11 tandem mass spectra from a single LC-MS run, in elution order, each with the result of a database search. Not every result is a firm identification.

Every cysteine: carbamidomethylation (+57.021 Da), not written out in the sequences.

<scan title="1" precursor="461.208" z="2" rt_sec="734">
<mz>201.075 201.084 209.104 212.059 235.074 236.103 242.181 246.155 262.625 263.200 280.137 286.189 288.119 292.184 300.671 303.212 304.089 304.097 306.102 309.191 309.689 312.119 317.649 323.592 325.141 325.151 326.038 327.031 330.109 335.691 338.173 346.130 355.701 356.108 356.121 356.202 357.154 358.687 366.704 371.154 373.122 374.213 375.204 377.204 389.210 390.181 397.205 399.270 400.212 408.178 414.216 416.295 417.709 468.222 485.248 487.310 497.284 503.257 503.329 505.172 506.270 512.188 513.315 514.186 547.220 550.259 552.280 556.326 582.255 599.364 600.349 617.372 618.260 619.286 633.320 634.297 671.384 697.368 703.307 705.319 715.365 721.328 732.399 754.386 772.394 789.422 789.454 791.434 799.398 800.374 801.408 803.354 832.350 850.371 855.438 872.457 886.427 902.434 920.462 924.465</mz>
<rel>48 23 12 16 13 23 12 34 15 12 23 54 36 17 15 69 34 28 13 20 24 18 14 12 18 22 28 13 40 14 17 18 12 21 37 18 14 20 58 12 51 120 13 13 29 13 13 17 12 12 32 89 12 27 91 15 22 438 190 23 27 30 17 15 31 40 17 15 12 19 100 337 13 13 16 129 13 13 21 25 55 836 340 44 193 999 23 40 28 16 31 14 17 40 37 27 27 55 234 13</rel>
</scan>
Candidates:
* AESMEQAR, 0.99
Calculated monoisotopic mass: 920.4022 Da | Backbone bonds with an ion: 6 of 7 | Precursor neutral mass: 920.401 Da
Annotated peaks:
y6+: 721.328
y4+: 503.257
y5+: 634.297
y3+: 374.213
y4-H2O+: 485.248
y7+: 850.371
b3+: 288.119
y2+: 246.155
b2+: 201.084
y3-H2O+: 356.202
y5++: 317.649
Likely also present: MGDNSIKR/2 at m/z 460.73, with y2+ 303.212, b3+ 304.097, y3+ 416.295, y4+ 503.329, b5+ 505.172, y5+ 617.372, y6+ 732.399, y7+ 789.422

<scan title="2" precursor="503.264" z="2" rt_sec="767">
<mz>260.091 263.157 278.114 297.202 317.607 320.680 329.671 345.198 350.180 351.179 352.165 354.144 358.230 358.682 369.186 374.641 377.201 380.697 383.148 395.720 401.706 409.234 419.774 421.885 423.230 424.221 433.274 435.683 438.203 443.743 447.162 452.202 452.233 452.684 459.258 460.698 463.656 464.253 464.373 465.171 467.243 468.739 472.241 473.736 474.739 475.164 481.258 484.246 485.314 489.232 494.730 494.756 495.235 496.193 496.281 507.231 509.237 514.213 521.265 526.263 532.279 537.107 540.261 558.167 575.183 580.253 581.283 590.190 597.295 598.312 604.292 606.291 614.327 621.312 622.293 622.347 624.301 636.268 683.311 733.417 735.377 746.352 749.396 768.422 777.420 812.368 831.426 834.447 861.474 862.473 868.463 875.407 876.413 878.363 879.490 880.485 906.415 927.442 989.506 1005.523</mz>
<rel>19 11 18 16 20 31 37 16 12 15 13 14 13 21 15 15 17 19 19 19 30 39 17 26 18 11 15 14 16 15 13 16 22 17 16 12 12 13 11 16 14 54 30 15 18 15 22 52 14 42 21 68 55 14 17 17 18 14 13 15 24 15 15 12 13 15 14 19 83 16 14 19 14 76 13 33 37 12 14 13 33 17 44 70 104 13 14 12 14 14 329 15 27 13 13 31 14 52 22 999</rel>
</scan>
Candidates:
* LDRPDRPH, 0.90
Calculated monoisotopic mass: 1004.5152 Da | Backbone bonds with an ion: 4 of 7 | Precursor neutral mass: 1004.513 Da
Annotated peaks:
p+: 1005.523
y6+: 777.420
b5+: 597.295
y5+: 621.312
p-NH3++: 494.756
y3+: 409.234
b6-H2O+: 735.377
y6-NH3++: 380.697
y4-NH3+: 507.231
b6++: 377.201
y7-NH3++: 438.203
y7-NH3+: 875.407
y5-NH3+: 604.292
b4-H2O+: 464.253

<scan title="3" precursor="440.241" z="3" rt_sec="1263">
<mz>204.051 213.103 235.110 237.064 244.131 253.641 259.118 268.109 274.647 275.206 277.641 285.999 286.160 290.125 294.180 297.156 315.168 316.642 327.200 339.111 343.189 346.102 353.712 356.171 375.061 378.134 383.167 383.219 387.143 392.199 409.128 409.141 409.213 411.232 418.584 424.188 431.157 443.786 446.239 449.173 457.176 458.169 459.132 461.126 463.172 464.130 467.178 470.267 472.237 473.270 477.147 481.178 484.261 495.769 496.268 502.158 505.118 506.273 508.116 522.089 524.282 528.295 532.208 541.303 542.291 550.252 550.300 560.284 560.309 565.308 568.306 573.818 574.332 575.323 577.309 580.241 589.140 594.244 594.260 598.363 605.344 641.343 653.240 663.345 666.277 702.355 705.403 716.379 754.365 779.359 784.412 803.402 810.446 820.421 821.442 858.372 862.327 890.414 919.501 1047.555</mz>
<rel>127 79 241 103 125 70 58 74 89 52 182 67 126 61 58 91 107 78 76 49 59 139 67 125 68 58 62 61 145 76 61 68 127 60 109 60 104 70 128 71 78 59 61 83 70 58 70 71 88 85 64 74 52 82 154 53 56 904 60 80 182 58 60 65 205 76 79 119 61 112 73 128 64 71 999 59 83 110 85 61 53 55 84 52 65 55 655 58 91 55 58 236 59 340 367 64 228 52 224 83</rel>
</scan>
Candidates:
* TAVGAVDKAPYAR, 0.99
Calculated monoisotopic mass: 1317.7041 Da | Backbone bonds with an ion: 9 of 12 | Precursor neutral mass: 1317.701 Da
Annotated peaks:
y5+: 577.309
y4+: 506.273
y6+: 705.403
y7+: 820.421
y7-NH3+: 803.402
y8+: 919.501
y10++: 524.282
y11++: 573.818
y3+: 409.213
y5-NH3+: 560.284
y11-NH3++: 565.308
internal-DKA: 315.168
y10+: 1047.555
y9++: 495.769
internal-VGAV: 327.200
y3-NH3+: 392.199
y4++: 253.641

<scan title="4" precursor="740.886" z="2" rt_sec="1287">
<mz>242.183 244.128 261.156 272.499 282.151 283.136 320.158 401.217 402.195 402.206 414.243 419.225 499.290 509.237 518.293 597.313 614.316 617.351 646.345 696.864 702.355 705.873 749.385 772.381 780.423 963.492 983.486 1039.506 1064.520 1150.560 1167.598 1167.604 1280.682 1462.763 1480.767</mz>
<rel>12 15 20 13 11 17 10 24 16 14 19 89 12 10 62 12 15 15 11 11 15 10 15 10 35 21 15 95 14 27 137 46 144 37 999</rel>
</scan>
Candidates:
* AELKGDSYVVTGNK, 0.99
Calculated monoisotopic mass: 1479.7569 Da | Backbone bonds with an ion: 9 of 13 | Precursor neutral mass: 1479.757 Da
Annotated peaks:
p+: 1480.767
y12+: 1280.682
y11+: 1167.598
y10+: 1039.506
y4+: 419.225
y5+: 518.293
y7+: 780.423
y11-NH3+: 1150.560
y4-H2O+: 401.217
b9+: 963.492
y2+: 261.156
y4-NH3+: 402.195
b6+: 614.316
y2-NH3+: 244.128
b5+: 499.290
y13-NH3++: 696.864

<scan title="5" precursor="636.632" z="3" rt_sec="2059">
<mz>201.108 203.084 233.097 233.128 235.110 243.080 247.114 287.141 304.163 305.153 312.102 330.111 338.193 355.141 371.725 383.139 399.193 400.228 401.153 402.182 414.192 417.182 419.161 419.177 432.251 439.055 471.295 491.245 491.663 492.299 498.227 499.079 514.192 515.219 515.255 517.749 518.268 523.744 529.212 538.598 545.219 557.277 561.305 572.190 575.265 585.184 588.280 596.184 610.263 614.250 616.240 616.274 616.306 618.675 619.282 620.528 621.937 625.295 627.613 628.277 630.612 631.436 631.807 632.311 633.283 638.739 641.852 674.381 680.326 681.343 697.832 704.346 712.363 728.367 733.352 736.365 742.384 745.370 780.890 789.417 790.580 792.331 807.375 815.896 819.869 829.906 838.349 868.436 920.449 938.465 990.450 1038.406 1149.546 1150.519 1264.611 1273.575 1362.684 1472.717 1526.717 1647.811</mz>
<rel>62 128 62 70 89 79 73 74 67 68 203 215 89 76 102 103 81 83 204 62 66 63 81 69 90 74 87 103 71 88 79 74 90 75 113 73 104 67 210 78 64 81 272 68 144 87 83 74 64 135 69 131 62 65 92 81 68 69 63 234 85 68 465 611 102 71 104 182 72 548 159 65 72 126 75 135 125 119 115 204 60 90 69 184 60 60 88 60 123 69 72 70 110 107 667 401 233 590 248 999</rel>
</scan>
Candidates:
* EMSAQVLDNMDIEKER, 0.99
Calculated monoisotopic mass: 1906.8765 Da | Backbone bonds with an ion: 13 of 15 | Precursor neutral mass: 1906.874 Da
Annotated peaks:
y14+: 1647.811
y10++ isotope: 632.311
y12-NH3+: 1472.717
y11++: 681.343
y10++: 631.807
y4+: 561.305
b6-H2O+: 628.277
b3-H2O+: 330.111
b5-H2O+: 529.212
b4-H2O+: 401.153
y6+: 789.417
y14-NH3++: 815.896
y5+: 674.381
y9++: 575.265
y12-H2O++: 736.365
y7+: 920.449
y12++: 745.370
y13++: 780.890
y3+: 432.251
b4+: 419.161
b2-H2O+: 243.080
y8++: 517.749
y2+: 304.163
a2+: 233.097

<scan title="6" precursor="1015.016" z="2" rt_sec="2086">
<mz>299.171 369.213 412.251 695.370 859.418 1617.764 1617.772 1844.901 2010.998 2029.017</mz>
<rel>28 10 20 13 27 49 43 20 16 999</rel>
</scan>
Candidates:
* ALNIPADHSVALYSGNMAGK, 0.60
Precursor neutral mass: 2028.017 Da
Annotated peaks:
p+: 2029.017
y16+: 1617.772
b3+: 299.171
b4+: 412.251
y18+: 1844.901
b7+: 695.370

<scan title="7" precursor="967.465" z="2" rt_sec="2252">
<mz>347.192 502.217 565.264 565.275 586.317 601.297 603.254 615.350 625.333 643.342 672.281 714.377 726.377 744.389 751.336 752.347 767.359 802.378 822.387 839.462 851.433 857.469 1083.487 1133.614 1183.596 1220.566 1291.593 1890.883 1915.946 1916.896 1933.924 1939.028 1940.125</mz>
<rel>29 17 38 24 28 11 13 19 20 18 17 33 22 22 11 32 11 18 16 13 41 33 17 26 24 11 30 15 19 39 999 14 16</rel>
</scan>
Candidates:
* GGVGASTLAHNFAWSMAEK, 0.65
* GGVGASTLAHNFAWAM[+15.9949]AEK, 0.20
Precursor neutral mass: 1932.915 Da
Annotated peaks for the first candidate:
p+: 1933.924
b10+: 851.433
y5+: 565.264
b9+: 714.377
y11+: 1291.593
y3+: 347.192
b13+: 1183.596
b8-H2O+: 625.333
a8+: 615.350
b8+: 643.342
y9+: 1083.487
y7+: 822.387
y6+: 751.336
y10+: 1220.566

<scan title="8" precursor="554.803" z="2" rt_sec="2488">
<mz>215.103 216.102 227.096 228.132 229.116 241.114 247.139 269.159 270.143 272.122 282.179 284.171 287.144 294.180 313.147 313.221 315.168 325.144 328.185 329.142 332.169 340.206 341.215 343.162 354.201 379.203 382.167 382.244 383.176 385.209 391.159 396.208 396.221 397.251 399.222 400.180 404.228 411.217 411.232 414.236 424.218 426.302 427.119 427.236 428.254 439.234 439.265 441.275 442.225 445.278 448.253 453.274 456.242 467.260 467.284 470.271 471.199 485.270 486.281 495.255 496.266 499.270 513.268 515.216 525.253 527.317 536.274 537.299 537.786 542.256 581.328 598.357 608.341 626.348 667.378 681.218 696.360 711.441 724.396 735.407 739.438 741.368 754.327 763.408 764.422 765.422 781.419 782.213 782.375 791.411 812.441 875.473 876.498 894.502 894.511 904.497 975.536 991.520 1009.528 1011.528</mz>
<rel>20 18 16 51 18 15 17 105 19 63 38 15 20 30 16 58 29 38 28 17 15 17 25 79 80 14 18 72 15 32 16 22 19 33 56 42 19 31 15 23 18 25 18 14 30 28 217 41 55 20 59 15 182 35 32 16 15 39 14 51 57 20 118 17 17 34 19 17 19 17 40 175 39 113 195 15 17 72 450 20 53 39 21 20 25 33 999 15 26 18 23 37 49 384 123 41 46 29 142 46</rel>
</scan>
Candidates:
* LVDGHLSLGTP, 0.55
Precursor neutral mass: 1107.591 Da
Annotated peaks:
y8+: 781.419
y7+: 724.396
y5-H2O+: 456.242
internal-VDG: 272.122
b10-H2O+: 975.536
b4+: 385.209
b3+: 328.185
y8-H2O+: 763.408

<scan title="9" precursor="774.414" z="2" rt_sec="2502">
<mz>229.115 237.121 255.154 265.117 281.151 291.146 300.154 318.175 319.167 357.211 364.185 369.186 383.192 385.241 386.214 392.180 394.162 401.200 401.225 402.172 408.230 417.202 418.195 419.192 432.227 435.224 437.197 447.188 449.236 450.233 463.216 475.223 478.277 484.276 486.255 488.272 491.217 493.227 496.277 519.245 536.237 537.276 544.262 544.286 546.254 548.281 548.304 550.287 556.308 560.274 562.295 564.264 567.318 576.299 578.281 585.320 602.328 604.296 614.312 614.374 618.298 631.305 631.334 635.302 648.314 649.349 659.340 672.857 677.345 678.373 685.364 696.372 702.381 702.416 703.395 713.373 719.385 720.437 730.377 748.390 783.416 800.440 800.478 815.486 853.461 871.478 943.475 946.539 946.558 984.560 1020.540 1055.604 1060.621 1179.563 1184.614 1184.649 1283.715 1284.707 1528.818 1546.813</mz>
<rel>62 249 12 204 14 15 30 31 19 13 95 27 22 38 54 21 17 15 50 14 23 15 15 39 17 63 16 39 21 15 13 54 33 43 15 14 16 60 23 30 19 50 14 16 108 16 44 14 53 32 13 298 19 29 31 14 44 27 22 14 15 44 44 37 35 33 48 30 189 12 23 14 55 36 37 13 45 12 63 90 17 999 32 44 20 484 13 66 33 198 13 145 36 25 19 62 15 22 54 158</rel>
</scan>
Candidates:
* TYVEALAPFGLNPR, 0.99
Calculated monoisotopic mass: 1546.8144 Da | Backbone bonds with an ion: 8 of 13 | Precursor neutral mass: 1546.813 Da
Annotated peaks:
y7+: 800.440
y8+: 871.478
b5+: 564.264
a2+: 237.121
b2+: 265.117
y9+: 984.560
b6+: 677.345
y10+: 1055.604
b5-H2O+: 546.254
b3+: 364.185
b7+: 748.390
b7-H2O+: 730.377
y11+: 1184.649
internal-VE: 229.115
b4+: 493.227
b4-H2O+: 475.223
y3+: 386.214
b6-H2O+: 659.340
y9-NH3++: 484.276
y6+: 703.395
internal-VEA: 300.154
y3-NH3+: 369.186
y12+ isotope: 1284.707
internal-YVE: 392.180
y7-NH3+: 783.416
y12+: 1283.715
internal-YVEA: 463.216

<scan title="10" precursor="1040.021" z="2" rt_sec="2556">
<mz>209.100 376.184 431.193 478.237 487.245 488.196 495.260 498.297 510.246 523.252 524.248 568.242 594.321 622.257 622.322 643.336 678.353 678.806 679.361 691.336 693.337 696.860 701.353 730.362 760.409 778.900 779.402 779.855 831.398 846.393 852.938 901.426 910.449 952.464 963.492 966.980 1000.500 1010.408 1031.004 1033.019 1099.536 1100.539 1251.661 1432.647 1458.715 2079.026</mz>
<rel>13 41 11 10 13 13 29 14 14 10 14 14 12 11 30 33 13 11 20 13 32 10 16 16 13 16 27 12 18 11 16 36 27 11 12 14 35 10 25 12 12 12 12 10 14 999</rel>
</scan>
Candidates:
* FLDFVGDSVVVAHNAAFDR, 0.90
Calculated monoisotopic mass: 2078.0221 Da | Backbone bonds with an ion: 7 of 18 | Precursor neutral mass: 2078.027 Da
Annotated peaks:
p+: 2079.026
b3+: 376.184
y8+: 901.426
y9+: 1000.500
y12++: 643.336
y6+: 693.337
b5+: 622.322
a4+: 495.260
y15++ isotope: 779.402
p-H2O++: 1031.004
y15++: 778.900
b4+: 523.252

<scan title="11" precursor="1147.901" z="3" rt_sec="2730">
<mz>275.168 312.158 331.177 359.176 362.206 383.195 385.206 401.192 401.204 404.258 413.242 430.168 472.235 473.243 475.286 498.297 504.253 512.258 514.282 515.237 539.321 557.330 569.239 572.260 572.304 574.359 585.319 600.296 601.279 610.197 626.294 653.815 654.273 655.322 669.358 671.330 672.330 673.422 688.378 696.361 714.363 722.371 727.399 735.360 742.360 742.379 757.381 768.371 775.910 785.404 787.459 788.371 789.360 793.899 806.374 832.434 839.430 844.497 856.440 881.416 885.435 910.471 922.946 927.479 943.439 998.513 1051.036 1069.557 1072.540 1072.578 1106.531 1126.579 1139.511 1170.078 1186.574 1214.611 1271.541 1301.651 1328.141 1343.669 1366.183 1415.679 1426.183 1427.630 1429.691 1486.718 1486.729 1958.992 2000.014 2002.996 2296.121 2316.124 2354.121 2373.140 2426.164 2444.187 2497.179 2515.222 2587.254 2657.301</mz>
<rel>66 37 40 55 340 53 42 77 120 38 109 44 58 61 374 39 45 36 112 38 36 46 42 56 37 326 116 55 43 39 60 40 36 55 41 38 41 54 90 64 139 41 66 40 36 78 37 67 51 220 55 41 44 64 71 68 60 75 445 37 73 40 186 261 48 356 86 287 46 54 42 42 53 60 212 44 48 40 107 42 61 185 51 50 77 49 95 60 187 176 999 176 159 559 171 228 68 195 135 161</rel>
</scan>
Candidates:
* TDLALAEAAAAAGSEVGVCVVANDNNNGNVVISGAK, 0.99
Calculated monoisotopic mass: 3440.6842 Da | Backbone bonds with an ion: 22 of 35 | Precursor neutral mass: 3440.681 Da
Annotated peaks:
y24+: 2373.140
b9+: 856.440
y5+: 475.286
b11+: 998.513
y4+: 362.206
y6+: 574.359
b12+: 1069.557
b10+: 927.479
y25+: 2444.187
b8+: 785.404
y26+: 2515.222
y18++: 922.946
y14+: 1415.679
y23+: 2316.124
y25-H2O+: 2426.164
y28+: 2657.301
b7+: 714.363
b4+: 401.204
b6+: 585.319
b5+: 514.282
internal-DLAL: 413.242
y15+: 1486.729
y9+: 844.497
y26-H2O+: 2497.179
y3+: 275.168
b7-H2O+: 696.361
internal-VCV: 359.176
y8+: 787.459
y7+: 673.422
y11+: 1072.578
b4-H2O+: 383.195
y6-NH3+: 557.330
internal-ALAE: 385.206
y22-NH3++: 1106.531
b13+: 1126.579
y15-NH3++: 735.360
y13+: 1301.651
b3-H2O+: 312.158

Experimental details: Source species: Caulobacter vibrioides NA1000. Experimental condition: strain: NA1000; material: whole cells. The protease used was trypsin. These spectra were measured on timsTOF Pro.